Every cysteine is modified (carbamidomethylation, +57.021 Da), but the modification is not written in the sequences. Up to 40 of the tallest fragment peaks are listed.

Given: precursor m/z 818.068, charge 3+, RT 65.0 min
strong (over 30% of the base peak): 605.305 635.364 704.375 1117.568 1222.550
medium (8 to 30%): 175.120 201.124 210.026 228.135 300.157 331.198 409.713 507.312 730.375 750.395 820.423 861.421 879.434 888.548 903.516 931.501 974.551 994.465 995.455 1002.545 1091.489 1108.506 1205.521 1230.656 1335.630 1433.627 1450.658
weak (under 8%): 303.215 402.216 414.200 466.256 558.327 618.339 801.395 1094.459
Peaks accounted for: 303.22 y_2 +RK | 507.31 y_4 +GF | 635.36 y_5 +Q | 750.40 y_6 +D | 879.43 y_7 +E | 994.47 y_8 +D | 1108.51 y_9 +N | 1222.55 y_10 +N | 1335.63 y_11 +L | 1450.66 y_12 +D | 605.31 b_5 | 704.38 b_6 +V | 409.71 b_7++ +N | 931.50 b_8 +L | 466.26 b_8++ | 1002.55 b_9 +A | 1117.57 b_10 +D | 1230.66 b_11 +L | 618.34 y_5-NH3 | 861.42 y_7-H2O | 1091.49 y_9-NH3 | 1205.52 y_10-NH3 | 1433.63 y_12-NH3 | 801.40 b_7-NH3 | 974.55 a_9 | 228.14 internal NL | 300.16 internal LAD | 414.20 internal NLAD
Peptide call: GRVYEVNLADLNNDEDQGFRK (secure)
Elemental formula: C104H162N32O37
Share of listed intensity explained: 80%
Bond coverage: 14 of 20
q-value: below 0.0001
Source protein: Small ribosomal subunit protein eS1 (BN1205_022930, B9PGG2)
Species: Toxoplasma gondii
Observed mass: 2451.182 Da

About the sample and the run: The sample was prepared from Toxoplasma gondii RH. The sample: strain: RH; material: tachyzoites (purified from human foreskin fibroblasts); treatment: biotin 160 µM; time: 18 h; medium: D10 medium on human foreskin fibroblasts; extract: streptavidin pull-down of biotinylated proteins, on-bead trypsin digest. Digestion of the proteins employed trypsin. Instrument | Q Exactive.